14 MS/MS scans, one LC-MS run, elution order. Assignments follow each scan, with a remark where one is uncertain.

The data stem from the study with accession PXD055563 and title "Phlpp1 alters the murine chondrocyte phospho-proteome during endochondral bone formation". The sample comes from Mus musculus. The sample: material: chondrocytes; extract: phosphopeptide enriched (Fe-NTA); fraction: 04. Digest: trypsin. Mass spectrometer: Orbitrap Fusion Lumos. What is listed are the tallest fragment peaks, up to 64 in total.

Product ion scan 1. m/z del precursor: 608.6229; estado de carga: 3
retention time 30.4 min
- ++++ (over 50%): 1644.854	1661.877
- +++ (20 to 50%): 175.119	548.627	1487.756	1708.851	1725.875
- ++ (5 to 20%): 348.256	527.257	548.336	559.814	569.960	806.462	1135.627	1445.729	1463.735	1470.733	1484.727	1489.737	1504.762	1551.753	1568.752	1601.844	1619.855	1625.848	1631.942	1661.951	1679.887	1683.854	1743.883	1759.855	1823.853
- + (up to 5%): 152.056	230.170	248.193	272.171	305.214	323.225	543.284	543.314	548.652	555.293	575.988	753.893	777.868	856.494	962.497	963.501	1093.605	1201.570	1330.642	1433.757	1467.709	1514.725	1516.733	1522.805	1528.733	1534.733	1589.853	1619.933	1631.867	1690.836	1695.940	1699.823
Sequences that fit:
1. [TMTpro]-RSFSS[Phospho]QRPGM[Oxidation]DR (confidence 0.35)
2. [TMTpro]-RS[Phospho]FSSQRPGM[Oxidation]DR (confidence 0.35)
3. [TMTpro]-RSFS[Phospho]SQRPGM[Oxidation]DR (confidence 0.25)
The fragments leave the site open.
Protein match: Protein PRRC2A (Prrc2a, Q7TSC1)
Fragment annotation under the best match: y1 (175.119), intact tag (305.214), y5-CH4SO (527.257), b7-H3PO4 (1135.627), b8 (1330.642), b10-H2O (1516.733), b10 (1534.733), b11-H3PO4 (1551.753), p (1823.853)

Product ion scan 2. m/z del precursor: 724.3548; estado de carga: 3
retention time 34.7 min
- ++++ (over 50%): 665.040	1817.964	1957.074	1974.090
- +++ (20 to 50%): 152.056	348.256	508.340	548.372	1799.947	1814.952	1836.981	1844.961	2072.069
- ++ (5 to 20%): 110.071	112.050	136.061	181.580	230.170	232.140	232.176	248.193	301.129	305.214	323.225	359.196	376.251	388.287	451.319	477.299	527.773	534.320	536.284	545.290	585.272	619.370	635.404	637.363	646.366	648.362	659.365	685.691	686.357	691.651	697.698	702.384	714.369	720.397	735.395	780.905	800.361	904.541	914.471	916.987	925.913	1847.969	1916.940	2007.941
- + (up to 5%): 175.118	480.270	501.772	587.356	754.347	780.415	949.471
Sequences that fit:
1. [TMTpro]-RGS[Phospho]DGSRS[Phospho]PTASPK[TMTpro] (confidence 0.95)
Protein match: E3 ubiquitin-protein ligase PDZRN3 (Pdzrn3, Q69ZS0)
Fragment annotation: intact tag (305.214), y1 (451.319), b7-H3PO4^2+ (501.772), y2 (548.372), b8-H3PO4^2+ (585.272), b3-H3PO4 (587.356), y3 (635.404), y10-H3PO4^2+ (637.363), y10^2+ (686.357), b4-H3PO4 (702.384), b4 (800.361), y6 (904.541)

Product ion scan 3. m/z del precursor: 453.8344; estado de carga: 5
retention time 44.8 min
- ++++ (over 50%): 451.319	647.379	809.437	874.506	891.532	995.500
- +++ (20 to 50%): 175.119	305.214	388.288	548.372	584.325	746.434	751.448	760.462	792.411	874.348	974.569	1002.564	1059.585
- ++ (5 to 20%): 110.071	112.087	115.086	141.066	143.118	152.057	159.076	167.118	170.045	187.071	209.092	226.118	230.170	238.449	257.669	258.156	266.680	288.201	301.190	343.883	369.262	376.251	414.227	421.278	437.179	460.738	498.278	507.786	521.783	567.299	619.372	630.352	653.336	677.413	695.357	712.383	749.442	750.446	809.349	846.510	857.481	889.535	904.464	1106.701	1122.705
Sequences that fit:
1. [TMTpro]-RADLNQGIGEPQS[Phospho]PSRR (confidence 0.98)
Protein match: EF-hand domain-containing protein D2 (Efhd2, Q9D8Y0)
Fragment annotation: R-NH3 immonium (112.087), internal-AD-CO (159.076), y1 (175.119), internal-AD (187.071), internal-PQ (226.118), y4^2+ (258.156), b2^2+ (266.680), intact tag (305.214), y4-NH3 (498.278), b7-NH3^2+ (521.783), y5-H3PO4 (584.325), b3-NH3 (630.352), b3 (647.379), y6-H3PO4 (712.383), b4 (760.462), y7-H3PO4 (809.437), a5 (846.510), b5-NH3 (857.481), b5 (874.506), a6 (974.569), y9-H3PO4 (995.500), b6 (1002.564), b7 (1059.585)

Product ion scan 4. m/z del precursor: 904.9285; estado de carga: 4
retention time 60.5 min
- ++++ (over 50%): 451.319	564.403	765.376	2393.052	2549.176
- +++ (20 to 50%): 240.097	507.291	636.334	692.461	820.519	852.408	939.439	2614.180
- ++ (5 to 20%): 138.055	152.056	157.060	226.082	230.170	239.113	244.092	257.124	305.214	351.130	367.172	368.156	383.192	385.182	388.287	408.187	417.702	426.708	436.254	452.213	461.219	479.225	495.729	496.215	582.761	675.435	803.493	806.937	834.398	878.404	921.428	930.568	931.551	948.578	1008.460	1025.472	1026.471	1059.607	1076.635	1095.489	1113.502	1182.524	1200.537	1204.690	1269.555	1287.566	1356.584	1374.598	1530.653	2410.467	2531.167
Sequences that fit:
1. [TMTpro]-MAEESSSSSSSSS[Phospho]PTAATSQQQQQQQLK[TMTpro] (confidence 0.65)
2. [TMTpro]-MAEESSSSSSSS[Phospho]SPTAATSQQQQQQQLK[TMTpro] (confidence 0.10)
3. [TMTpro]-MAEESSSSSSSSSPTAATS[Phospho]QQQQQQQLK[TMTpro] (confidence 0.10)
4. [TMTpro]-MAEESSSSSSSSSPT[Phospho]AATSQQQQQQQLK[TMTpro] (confidence 0.05)
The fragments leave the site open.
Protein match: Cullin-4B (Cul4b, A2A432)
Fragment annotation under the best match: internal-QQ (257.124), intact tag (305.214), internal-QQQ (385.182), b1 (436.254), y1 (451.319), b2 (507.291), y2 (564.403), b3 (636.334), y3-NH3 (675.435), y3 (692.461), b4 (765.376), y4-NH3 (803.493), y4 (820.519), b5-H2O (834.398), b5 (852.408), b6-H2O (921.428), y5-NH3 (931.551), b6 (939.439), y5 (948.578), b7-H2O (1008.460), b7 (1026.471), y6-NH3 (1059.607), y6 (1076.635), b8-H2O (1095.489), b8 (1113.502), b9-H2O (1182.524), b9 (1200.537), y7 (1204.690), b10-H2O (1269.555), b10 (1287.566), b11-H2O (1356.584), b11 (1374.598), b13-H3PO4 (1530.653)

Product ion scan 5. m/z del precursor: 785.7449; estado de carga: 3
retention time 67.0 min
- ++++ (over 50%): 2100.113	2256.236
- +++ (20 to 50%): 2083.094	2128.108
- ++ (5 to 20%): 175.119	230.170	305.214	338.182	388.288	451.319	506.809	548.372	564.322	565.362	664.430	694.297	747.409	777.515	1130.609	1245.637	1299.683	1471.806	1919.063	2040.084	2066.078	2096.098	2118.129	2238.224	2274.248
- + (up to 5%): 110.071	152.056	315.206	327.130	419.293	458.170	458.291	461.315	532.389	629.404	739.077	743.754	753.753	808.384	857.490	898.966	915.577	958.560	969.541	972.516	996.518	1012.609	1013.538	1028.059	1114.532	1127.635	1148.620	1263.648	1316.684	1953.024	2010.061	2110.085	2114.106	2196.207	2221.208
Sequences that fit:
1. [TMTpro]-RVS[Phospho]ISEGDDK[TMTpro]IEYR (confidence 0.95)
Protein match: rRNA 2'-O-methyltransferase fibrillarin (Fbl, P35550)
Fragment annotation: y1 (175.119), intact tag (305.214), b3-H3PO4^2+ (315.206), y2 (338.182), b1 (461.315), y5^2+ (506.809), a2 (532.389), y6^2+ (564.322), b3-H3PO4 (629.404), y13-H3PO4^2+ (898.966), b6-H3PO4 (958.560), y5 (1012.609), y6 (1127.635), b8-H3PO4 (1130.609), b9-H3PO4 (1245.637), y8 (1299.683)

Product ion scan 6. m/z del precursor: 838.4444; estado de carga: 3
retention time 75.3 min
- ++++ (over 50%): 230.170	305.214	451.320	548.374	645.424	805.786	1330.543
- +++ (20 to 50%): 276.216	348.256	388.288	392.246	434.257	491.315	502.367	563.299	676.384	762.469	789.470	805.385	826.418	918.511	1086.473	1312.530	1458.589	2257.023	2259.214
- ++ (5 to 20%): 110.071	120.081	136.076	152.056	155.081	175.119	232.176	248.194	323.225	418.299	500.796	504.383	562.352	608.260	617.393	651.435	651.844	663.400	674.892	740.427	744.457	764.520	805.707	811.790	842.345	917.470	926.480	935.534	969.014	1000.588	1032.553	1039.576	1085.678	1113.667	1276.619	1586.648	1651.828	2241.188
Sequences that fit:
1. [TMTpro]-RAPSVANIGS[Phospho]HC[Carbamidomethyl]DLSLK[TMTpro] (confidence 0.90)
Protein match: Filamin-A (Flna, Q8BTM8)
Fragment annotation: H immonium (110.071), intact tag (305.214), y1 (451.320), b7^2+ (500.796), y3 (651.435), y9-H3PO4^2+ (651.844), y4 (764.520), y11-H2O^2+ (805.385), p-H3PO4^3+ (805.786), b13-H3PO4^2+ (826.418), b15-H3PO4^2+ (926.480), b7 (1000.588), y6 (1039.576), a8 (1085.678), b8 (1113.667), b13-H3PO4 (1651.828)

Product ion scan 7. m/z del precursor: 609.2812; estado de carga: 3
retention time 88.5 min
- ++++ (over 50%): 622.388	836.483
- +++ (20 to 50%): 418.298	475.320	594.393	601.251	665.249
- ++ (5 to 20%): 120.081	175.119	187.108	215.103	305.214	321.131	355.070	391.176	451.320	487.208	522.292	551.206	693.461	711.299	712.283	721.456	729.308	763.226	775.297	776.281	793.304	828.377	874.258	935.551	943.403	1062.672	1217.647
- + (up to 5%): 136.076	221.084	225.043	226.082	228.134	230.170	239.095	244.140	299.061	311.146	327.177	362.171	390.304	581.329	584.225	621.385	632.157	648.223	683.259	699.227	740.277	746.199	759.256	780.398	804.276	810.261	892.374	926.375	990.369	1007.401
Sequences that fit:
1. [TMTpro]-LGFVDVQNC[Carbamidomethyl]M[Oxidation]S[Phospho]R (confidence 0.99)
Protein match: Inositol 1,4,5-trisphosphate-gated calcium channel ITPR3 (Itpr3, P70227)
Fragment annotation: F immonium (120.081), y1 (175.119), internal-VD-CO (187.108), internal-VD (215.103), internal-VQ (228.134), y2-H3PO4 (244.140), intact tag (305.214), internal-FVD (362.171), a1 (390.304), y3-H3PO4 (391.176), b1 (418.298), b2 (475.320), y4-H3PO4 (551.206), a3 (594.393), b3 (622.388), y4-NH3 (632.157), y5-H3PO4 (665.249), a4 (693.461), y5-CH4SO (699.227), b4 (721.456), y5-NH3 (746.199), y5 (763.226), y6-H3PO4 (793.304), b5 (836.483), y6-NH3 (874.258), y7-H3PO4 (892.374), b6 (935.551), y8-H3PO4 (1007.401)

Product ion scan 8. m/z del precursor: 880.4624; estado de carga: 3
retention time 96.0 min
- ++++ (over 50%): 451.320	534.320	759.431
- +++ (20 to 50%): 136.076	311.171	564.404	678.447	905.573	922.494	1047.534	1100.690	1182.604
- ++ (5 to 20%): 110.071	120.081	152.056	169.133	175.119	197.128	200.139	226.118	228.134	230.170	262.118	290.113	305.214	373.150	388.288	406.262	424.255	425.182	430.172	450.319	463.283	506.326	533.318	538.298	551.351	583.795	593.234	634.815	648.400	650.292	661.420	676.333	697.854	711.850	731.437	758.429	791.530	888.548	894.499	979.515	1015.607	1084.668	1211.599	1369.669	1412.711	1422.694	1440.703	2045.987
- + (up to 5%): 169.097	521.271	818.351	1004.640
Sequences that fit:
1. [TMTpro]-TGAPQYGS[Phospho]YGTAPVNLNIK[TMTpro] (confidence 0.95)
Protein match: Pre-mRNA 3'-end-processing factor FIP1 (Fip1l1, Q9D824)
Fragment annotation: Y immonium (136.076), internal-AP (169.097), internal-PV-CO (169.133), internal-PV (197.128), internal-NL-CO (200.139), internal-PQ (226.118), internal-NL (228.134), intact tag (305.214), internal-PVN (311.171), b1 (406.262), internal-PVNL (424.255), y1 (451.320), b2 (463.283), a3 (506.326), b3 (534.320), internal-PVNLN (538.298), y7^2+ (551.351), y2 (564.404), y3-NH3 (661.420), y3 (678.447), a5 (731.437), b5 (759.431), y4 (791.530), y5-NH3 (888.548), a6 (894.499), y5 (905.573), b6 (922.494), b7 (979.515), y6 (1004.640), y7-NH3 (1084.668), b9-H3PO4 (1211.599), b11-H3PO4 (1369.669), b12-H3PO4 (1440.703)

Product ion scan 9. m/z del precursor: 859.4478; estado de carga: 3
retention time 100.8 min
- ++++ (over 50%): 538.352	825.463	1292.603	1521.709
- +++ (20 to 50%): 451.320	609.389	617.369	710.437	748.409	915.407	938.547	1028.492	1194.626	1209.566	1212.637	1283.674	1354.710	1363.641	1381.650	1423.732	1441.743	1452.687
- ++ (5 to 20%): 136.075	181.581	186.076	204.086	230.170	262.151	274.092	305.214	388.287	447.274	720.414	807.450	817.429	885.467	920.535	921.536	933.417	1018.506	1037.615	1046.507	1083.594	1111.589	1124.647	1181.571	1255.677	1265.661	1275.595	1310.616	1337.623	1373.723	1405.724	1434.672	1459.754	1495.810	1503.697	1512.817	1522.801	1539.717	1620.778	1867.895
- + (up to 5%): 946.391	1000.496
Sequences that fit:
1. [TMTpro]-RSS[Phospho]MSLYTAASVIDTASK[TMTpro] (confidence 0.55)
2. [TMTpro]-RS[Phospho]SMSLYTAASVIDTASK[TMTpro] (confidence 0.40)
The fragments leave the site open.
Protein match: Rho guanine nucleotide exchange factor 17 (Arhgef17, Q80U35)
Fragment annotation under the best match: Y immonium (136.075), intact tag (305.214), y1 (451.320), y2 (538.352), y3 (609.389), b3-H3PO4 (617.369), y4 (710.437), b4-H3PO4 (748.409), y5-H2O (807.450), y5 (825.463), b5-H2O (915.407), y6-H2O (920.535), b5 (933.417), y6 (938.547), a6 (1018.506), b6-H2O (1028.492), y7 (1037.615), b6 (1046.507), b7-H3PO4 (1111.589), y8 (1124.647), a7 (1181.571), b7 (1209.566), b8-H3PO4 (1212.637), b9-H3PO4 (1283.674), b8-H2O (1292.603), b8 (1310.616), b10-H3PO4 (1354.710), b9-H2O (1363.641), b9 (1381.650), b10-H2O (1434.672), b11-H3PO4 (1441.743), b10 (1452.687), y12-H2O (1512.817), b11-H2O (1521.709), b11 (1539.717), b12-H2O (1620.778)

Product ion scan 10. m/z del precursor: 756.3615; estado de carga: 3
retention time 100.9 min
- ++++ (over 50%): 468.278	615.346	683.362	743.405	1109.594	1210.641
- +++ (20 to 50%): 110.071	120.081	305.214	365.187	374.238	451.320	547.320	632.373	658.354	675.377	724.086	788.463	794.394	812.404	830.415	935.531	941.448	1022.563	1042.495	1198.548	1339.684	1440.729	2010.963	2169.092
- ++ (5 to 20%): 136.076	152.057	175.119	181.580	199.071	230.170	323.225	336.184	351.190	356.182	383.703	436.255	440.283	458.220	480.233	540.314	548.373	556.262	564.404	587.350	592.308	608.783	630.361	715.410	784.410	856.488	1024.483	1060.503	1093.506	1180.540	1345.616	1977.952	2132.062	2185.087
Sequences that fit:
1. [TMTpro]-MS[Phospho]SHTETSSFLQTLTGR (confidence 0.55)
2. [TMTpro]-MSS[Phospho]HTETSSFLQTLTGR (confidence 0.40)
The fragments leave the site open.
Protein match: Dedicator of cytokinesis protein 7 (Dock7, Q8R1A4)
Fragment annotation under the best match: H immonium (110.071), F immonium (120.081), y1 (175.119), intact tag (305.214), b4-H3PO4^2+ (365.187), b1 (436.255), b6-H3PO4^2+ (480.233), y5 (547.320), b3-H3PO4 (592.308), y6-NH3 (658.354), y6 (675.377), y7 (788.463), b5-H3PO4 (830.415), y8 (935.531), y9 (1022.563), b7-H3PO4 (1060.503), y10 (1109.594), y11 (1210.641), y12 (1339.684), y13 (1440.729)

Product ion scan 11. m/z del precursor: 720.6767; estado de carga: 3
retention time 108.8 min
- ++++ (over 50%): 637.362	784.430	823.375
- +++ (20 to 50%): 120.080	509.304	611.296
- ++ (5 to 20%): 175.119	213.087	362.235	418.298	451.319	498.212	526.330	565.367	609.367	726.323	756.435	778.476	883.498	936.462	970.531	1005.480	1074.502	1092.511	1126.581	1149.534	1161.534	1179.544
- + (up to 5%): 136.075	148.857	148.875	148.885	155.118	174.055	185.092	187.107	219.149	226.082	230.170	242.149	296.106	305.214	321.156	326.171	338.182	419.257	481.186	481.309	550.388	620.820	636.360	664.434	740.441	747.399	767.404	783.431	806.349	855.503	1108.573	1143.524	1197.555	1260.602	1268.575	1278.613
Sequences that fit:
1. [TMTpro]-GFQFVSSS[Phospho]LPDIC[Carbamidomethyl]YR (confidence 0.75)
2. [TMTpro]-GFQFVSS[Phospho]SLPDIC[Carbamidomethyl]YR (confidence 0.20)
The fragments leave the site open.
Protein match: CCHC-type zinc finger nucleic acid binding protein (Cnbp, P53996)
Fragment annotation under the best match: F immonium (120.080), Y immonium (136.075), y1 (175.119), internal-PD-CO (185.092), internal-VS (187.107), internal-PD (213.087), intact tag (305.214), y2-NH3 (321.156), internal-LPD (326.171), y2 (338.182), b1 (362.235), y3-NH3 (481.186), a2 (481.309), y3 (498.212), b2 (509.304), a3 (609.367), y4 (611.296), b3 (637.362), y5 (726.323), a4 (756.435), b4-NH3 (767.404), b4 (784.430), y6-NH3 (806.349), y6 (823.375), a5 (855.503), b5 (883.498), y7 (936.462), b6 (970.531), y8-H3PO4 (1005.480), y9-H3PO4 (1092.511), b8-H3PO4 (1126.581), y10-H3PO4 (1179.544), y11-H3PO4 (1278.613)

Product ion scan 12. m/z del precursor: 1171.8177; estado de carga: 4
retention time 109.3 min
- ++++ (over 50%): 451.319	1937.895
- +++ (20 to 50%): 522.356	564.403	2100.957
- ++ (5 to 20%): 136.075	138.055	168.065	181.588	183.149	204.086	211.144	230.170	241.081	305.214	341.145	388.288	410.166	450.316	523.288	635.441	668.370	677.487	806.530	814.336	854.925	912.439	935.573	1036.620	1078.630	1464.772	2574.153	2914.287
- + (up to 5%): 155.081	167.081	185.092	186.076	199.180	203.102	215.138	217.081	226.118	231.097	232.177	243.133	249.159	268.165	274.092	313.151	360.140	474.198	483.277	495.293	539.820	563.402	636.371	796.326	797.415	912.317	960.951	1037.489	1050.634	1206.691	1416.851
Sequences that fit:
1. [TMTpro]-RTFQQIQEEEDDDYPGSYS[Phospho]PQDPSAGPLLTEELIK[TMTpro] (confidence 0.45)
2. [TMTpro]-RTFQQIQEEEDDDYPGSY[Phospho]SPQDPSAGPLLTEELIK[TMTpro] (confidence 0.10)
3. [TMTpro]-RTFQQIQEEEDDDY[Phospho]PGSYSPQDPSAGPLLTEELIK[TMTpro] (confidence 0.10)
4. [TMTpro]-RTFQQIQEEEDDDYPGS[Phospho]YSPQDPSAGPLLTEELIK[TMTpro] (confidence 0.10)
5. none of these (confidence 0.25)
The fragments leave the site open.
Fragment annotation under the best match: Y immonium (136.075), internal-AGP (226.118), internal-GPL (268.165), intact tag (305.214), internal-PSAG (313.151), internal-PQD (341.145), internal-TEE (360.140), y1 (451.319), b5^2+ (483.277), internal-PSAGPL (523.288), b6^2+ (539.820), y2 (564.403), b8^2+ (668.370), y3 (677.487), b10^2+ (797.415), y4 (806.530), b11^2+ (854.925), b12^2+ (912.439), y5 (935.573), b13-H2O^2+ (960.951), y6 (1036.620), a6 (1050.634), b6 (1078.630), b7 (1206.691), y10 (1416.851), b9 (1464.772)

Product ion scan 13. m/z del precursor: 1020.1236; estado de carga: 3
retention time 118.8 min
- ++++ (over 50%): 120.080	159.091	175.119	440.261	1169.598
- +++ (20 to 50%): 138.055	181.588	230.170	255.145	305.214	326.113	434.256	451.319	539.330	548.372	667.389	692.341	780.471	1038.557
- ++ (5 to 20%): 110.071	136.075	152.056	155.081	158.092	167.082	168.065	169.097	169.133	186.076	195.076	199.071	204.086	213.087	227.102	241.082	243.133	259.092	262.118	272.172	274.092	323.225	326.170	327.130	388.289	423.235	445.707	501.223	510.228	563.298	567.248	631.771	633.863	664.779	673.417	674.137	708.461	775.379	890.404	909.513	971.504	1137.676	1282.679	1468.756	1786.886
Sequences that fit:
1. [TMTpro]-EEET[Phospho]DENETEWLMEEIQVPAPR (confidence 0.99)
Protein match: Cation-independent mannose-6-phosphate receptor (Igf2r, Q07113)
Fragment annotation: y1-NH3 (158.092), W immonium (159.091), internal-PA (169.097), y1 (175.119), internal-EE-H2O (241.082), internal-EI (243.133), y2-NH3 (255.145), internal-EE (259.092), y2 (272.172), intact tag (305.214), y4-NH3 (423.235), b1 (434.256), y4 (440.261), y5 (539.330), b2 (563.298), y6 (667.389), b3 (692.341), b4-H3PO4 (775.379), y7 (780.471), b5-H3PO4 (890.404), y8 (909.513), y9 (1038.557), y10 (1169.598), y11 (1282.679), y12 (1468.756)

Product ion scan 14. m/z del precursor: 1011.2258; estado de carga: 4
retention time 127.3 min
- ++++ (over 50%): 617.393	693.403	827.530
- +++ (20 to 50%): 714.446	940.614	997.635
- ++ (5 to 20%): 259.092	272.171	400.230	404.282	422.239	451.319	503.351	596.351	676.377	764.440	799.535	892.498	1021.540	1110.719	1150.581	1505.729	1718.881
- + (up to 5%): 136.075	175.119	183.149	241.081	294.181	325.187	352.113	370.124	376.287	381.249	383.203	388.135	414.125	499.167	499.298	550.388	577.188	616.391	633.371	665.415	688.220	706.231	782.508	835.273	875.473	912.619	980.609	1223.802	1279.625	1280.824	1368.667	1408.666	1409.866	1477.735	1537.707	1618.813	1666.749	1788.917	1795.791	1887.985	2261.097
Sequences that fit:
1. [TMTpro]-VVNPLIGLLGEYGGDS[Phospho]DYEEEEEEEQAPPVQPR (confidence 0.65)
2. [TMTpro]-VVNPLIGLLGEY[Phospho]GGDSDYEEEEEEEQAPPVQPR (confidence 0.25)
3. [TMTpro]-VVNPLIGLLGEYGGDSDY[Phospho]EEEEEEEQAPPVQPR (confidence 0.10)
The fragments leave the site open.
Protein match: RNA binding motif protein 6 (Rbm6, S4R1W5)
Fragment annotation under the best match: Y immonium (136.075), y1 (175.119), internal-EE-H2O (241.081), internal-EE (259.092), y2 (272.171), internal-PPV (294.181), internal-NPL (325.187), internal-EEE-H2O (370.124), a1 (376.287), internal-PLIG (381.249), y3-NH3 (383.203), internal-EEE (388.135), y3 (400.230), b1 (404.282), internal-PPVQ (422.239), y4 (499.298), b2 (503.351), y5 (596.351), b3 (617.393), y6-NH3 (676.377), y6 (693.403), b4 (714.446), y7 (764.440), a5 (799.535), b5 (827.530), y8-NH3 (875.473), y8 (892.498), a6 (912.619), b6 (940.614), b7-NH3 (980.609), b7 (997.635), y9 (1021.540), b8 (1110.719), y10 (1150.581), b9 (1223.802), y11 (1279.625), b10 (1280.824), y12 (1408.666), b11 (1409.866), y13 (1537.707), y14 (1666.749), y15 (1795.791)